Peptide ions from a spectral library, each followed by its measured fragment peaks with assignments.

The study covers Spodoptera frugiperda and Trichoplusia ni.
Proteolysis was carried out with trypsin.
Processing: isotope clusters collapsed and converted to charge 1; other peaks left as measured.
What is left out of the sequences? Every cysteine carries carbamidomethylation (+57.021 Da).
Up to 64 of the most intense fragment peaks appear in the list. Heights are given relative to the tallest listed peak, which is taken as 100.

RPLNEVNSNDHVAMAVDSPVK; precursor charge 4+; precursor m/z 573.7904
129.102|1 y1-H2O
136.076|3
147.113|4 y1
169.134|2
178.237|1
244.092|2 int(NE)
254.162|9 b2
283.160|2
323.687|4
332.694|3
343.234|12 y3
367.245|9 b3
430.266|20 y4
454.171|3 int(SNDH)
481.289|23 b4
540.219|3
545.294|22 y5
551.185|3
568.213|5
582.337|18 a5
593.307|6 b5-NH3
610.332|100 b5
644.362|11 y6
667.280|6
683.354|2
705.416|4
709.402|9 b6
715.402|10 y7
715.848|3
716.388|4
738.316|6
783.382|5 y15-H2O 2+
798.364|1
824.910|4
846.434|12 y8
869.353|3
917.477|28 y9
940.395|3
1016.543|12 y10
1039.464|1
1040.456|1
1139.533|2 b10
1140.553|1
1146.607|7
1153.610|7 y11
1154.495|3
1223.516|3
1241.517|2
1248.610|2 a11
1258.589|2 b11-H2O
1276.604|14 b11
1375.675|11 b12
1382.681|5 y13
1446.712|29 b13
1452.688|2 y14-NH3
1469.704|21 y14
1531.715|2
1549.729|5
1566.728|27 y15-NH3
1577.758|9 b14
1583.750|73 y15
1649.793|5
1665.796|3 y16-NH3
1682.803|4 y16
Match confidence: firm, 99%

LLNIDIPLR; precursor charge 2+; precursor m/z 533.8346
131.916|1
133.216|1
175.119|10 y1
178.202|2
178.234|11
178.249|2
199.181|40 a2
199.262|2
200.140|12 int(LN-CO)
227.176|16 b2
228.055|2
228.134|8 int(LN)
239.115|4
249.098|2
267.108|11
285.766|2
341.114|3
341.220|13 b3
347.120|2
348.402|2
362.186|2
368.230|7 y3-NH3
385.257|21 y3
391.452|2
498.341|36 y4
587.348|6
613.369|46 y5
635.343|2
686.417|8
703.324|3
726.456|14 y6
799.501|25
823.467|10 y7-NH3
840.495|100 y7
901.798|2
928.545|24
930.564|2
953.579|11 y8
964.535|4
Match confidence: firm, 99%